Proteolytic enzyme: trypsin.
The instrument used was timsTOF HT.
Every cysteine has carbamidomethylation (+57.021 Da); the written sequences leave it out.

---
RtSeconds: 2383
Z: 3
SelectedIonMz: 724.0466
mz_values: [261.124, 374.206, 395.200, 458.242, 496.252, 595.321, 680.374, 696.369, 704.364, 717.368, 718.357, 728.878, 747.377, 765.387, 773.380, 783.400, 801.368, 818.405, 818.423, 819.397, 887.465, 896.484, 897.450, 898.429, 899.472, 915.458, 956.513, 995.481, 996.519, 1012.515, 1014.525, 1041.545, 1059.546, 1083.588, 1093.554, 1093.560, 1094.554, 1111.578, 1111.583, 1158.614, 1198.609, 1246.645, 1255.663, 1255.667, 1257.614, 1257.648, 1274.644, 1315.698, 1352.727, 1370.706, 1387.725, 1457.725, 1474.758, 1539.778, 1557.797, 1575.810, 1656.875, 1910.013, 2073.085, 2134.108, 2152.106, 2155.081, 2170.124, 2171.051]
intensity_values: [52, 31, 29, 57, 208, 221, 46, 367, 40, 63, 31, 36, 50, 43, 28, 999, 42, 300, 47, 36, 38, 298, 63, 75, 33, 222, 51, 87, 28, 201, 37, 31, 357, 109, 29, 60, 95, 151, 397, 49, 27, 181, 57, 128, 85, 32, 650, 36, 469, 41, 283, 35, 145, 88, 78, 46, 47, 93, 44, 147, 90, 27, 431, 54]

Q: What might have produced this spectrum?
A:
1) PYIKSDNPPVYISTVTYGR (confidence 0.99)

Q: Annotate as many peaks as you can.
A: 783.400 = y7, 1274.644 = b11, 1352.727 = y12, 2170.124 = prec, 696.369 = y6, 1059.546 = y9, 818.405 = b7, 896.484 = y8, 1387.725 = b12, 915.458 = b8, 595.321 = y5, 496.252 = y4, 1012.515 = b9, 1246.645 = a11, 1111.578 = b10, 1474.758 = b13, 1255.667 = y11, 1083.588 = a10, 1094.554 = b10-17, 1910.013 = y17, 995.481 = b9-17, 1257.614 = b11-17, 1557.797 = b14-18, 898.429 = b8-17, 897.450 = b8-18, 1093.560 = b10-18, 261.124 = b2, 1158.614 = y10, 1656.875 = b15-18, 1575.810 = b14, 765.387 = y7-18, 1370.706 = b12-17, 704.364 = b6, 887.465 = a8, 728.878 = b13-18^2, 1457.725 = b13-17, 374.206 = b3, 1041.545 = y9-18, 395.200 = y3

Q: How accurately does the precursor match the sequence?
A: The deviation from the calculated m/z of 724.0441 is +3.4 ppm.

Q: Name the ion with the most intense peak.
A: m/z 783.400 is identified as y7, representing the last 7 residues (STVTYGR), charge 1+.

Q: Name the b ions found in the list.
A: b2, b3, b6, b7, b8, b9, b10, b11, b12, b13 and b14.

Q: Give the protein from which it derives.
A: Streptolysin O (D1632_04105, A0A3M7LGB3), residues 250 to 268; number of other genes with the same peptide: 2.